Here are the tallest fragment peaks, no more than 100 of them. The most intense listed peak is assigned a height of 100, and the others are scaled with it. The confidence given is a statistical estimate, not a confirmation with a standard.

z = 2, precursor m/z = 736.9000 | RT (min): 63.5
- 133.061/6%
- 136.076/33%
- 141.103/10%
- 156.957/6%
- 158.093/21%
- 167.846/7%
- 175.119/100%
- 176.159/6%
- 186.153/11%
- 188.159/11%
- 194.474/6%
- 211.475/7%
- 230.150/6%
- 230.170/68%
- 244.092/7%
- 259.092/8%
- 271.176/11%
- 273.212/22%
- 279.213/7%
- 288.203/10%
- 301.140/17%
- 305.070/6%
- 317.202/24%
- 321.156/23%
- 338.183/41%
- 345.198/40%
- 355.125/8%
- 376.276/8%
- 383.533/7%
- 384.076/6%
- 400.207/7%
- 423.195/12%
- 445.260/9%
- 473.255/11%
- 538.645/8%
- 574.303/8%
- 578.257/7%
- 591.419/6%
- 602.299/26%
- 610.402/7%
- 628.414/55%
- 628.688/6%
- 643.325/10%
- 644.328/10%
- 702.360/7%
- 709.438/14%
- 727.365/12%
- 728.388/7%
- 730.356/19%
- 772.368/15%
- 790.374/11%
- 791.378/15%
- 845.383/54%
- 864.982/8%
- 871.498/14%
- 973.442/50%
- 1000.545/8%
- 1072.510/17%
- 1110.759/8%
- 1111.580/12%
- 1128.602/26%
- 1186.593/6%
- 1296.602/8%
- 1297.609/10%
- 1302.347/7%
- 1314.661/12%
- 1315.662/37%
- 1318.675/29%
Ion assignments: y1 = 175.119, cleaved tag = 230.170, y5 = 628.414, b5 = 845.383, b6 = 973.442, b1 = 345.198, y9 = 1128.602, b3 = 602.299, a1 = 317.202, y1-NH3 = 158.093, b4 = 730.356, b7 = 1072.510, y7 = 871.498, y9-NH3 = 1111.580, y2-NH3 = 271.176, b2 = 473.255, y2 = 288.203, a2 = 445.260, a3 = 574.303, y8 = 1000.545, internal QD = 244.092, a4 = 702.360, precursor-NH3²⁺ = 728.388
Candidate peptides:
#1 (tmt)-DQEQDQVLLR (confidence 99%)
Modified residues: a TMT 6/10/11-plex tag on the N-terminus | Precursor error: +1.4 ppm | Explained intensity: 53% | Cleavages seen: 9 of 9 | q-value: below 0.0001 | Organism: Mus musculus | Measured neutral mass: 1471.785 Da

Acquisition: organism=Mus musculus. Sample conditions: material: spinal cord, Triton X-100 insoluble fraction; extract: 0.5% Triton X-100 insoluble fraction. The enzyme used for digestion was trypsin. Which instrument? Orbitrap Fusion Lumos.